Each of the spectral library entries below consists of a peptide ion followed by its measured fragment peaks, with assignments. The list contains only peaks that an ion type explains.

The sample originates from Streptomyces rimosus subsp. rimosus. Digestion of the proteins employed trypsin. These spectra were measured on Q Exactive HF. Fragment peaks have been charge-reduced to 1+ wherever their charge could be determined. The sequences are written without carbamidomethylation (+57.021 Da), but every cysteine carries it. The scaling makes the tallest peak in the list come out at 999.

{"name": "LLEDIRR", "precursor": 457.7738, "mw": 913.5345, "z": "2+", "masses": [86.097, 102.056, 112.088, 157.109, 158.093, 175.120, 199.181, 227.176, 427.279, 444.305, 471.248, 514.262, 542.305, 559.332, 670.367, 671.349, 688.375, 740.434, 784.433, 801.460], "heights": [999, 35, 124, 27, 40, 512, 373, 129, 46, 73, 22, 25, 54, 134, 28, 167, 152, 32, 88, 283], "ann": ["imm L/I", "imm E", "imm R-NH3", "y1-H2O", "y1-NH3", "y1", "a2", "b2", "y3-NH3", "y3", "b4", "int EDIR", "y4-NH3", "y4", "y5-H2O", "y5-NH3", "y5", "b6", "y6-NH3", "y6"]}
Match probability: 98%